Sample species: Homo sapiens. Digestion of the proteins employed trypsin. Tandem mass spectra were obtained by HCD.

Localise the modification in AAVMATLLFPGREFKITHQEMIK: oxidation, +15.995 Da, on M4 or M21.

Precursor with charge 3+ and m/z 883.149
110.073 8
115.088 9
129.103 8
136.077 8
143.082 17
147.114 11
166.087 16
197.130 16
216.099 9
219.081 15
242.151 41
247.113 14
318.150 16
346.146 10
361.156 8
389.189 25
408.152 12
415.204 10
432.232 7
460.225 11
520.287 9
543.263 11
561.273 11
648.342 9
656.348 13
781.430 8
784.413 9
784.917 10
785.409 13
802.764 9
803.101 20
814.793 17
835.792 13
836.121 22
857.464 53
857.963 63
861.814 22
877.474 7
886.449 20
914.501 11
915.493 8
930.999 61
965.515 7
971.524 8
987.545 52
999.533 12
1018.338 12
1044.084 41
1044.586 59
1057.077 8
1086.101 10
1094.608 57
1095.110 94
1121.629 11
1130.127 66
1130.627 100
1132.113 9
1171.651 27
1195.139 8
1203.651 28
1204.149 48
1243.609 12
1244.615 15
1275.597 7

The assignment to M4 agrees with y15++ at 930.999, y18++ at 1094.608 and y19++ at 1130.127, while the assignment to M21 does not. Site assignment: M4 (AAVM(ox)ATLLFPGREFKITHQEMIK).

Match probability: 0.99
Annotation: {"110.07": "immonium H", "115.09": "a2+", "129.10": "y1-H2O+", "143.08": "b2+", "147.11": "y1+", "219.08": "int. M(ox)A", "242.15": "b3+", "247.11": "int. VM(ox)", "318.15": "int. AVM(ox)", "389.19": "b4+", "432.23": "a5+", "460.23": "b5+", "520.29": "y4+", "543.26": "b6-H2O+", "561.27": "b6+", "648.34": "y5+", "656.35": "b7-H2O+", "785.41": "y6+", "802.76": "y20+++", "803.10": "y20+++ 13C", "835.79": "y21+++", "836.12": "y21+++ 13C", "857.46": "y14++", "857.96": "y14++ 13C", "861.81": "prec-CH4SO+++", "877.47": "prec-NH3+++", "886.45": "y7+", "931.00": "y15++", "987.55": "y16++", "999.53": "y8+", "1044.08": "y17++", "1044.59": "y17++ 13C", "1086.10": "y18-NH3++", "1094.61": "y18++", "1095.11": "y18++ 13C", "1130.13": "y19++", "1130.63": "y19++ 13C", "1171.65": "y20-CH4SO++", "1195.14": "y20-NH3++", "1203.65": "y20++", "1204.15": "y20++ 13C"}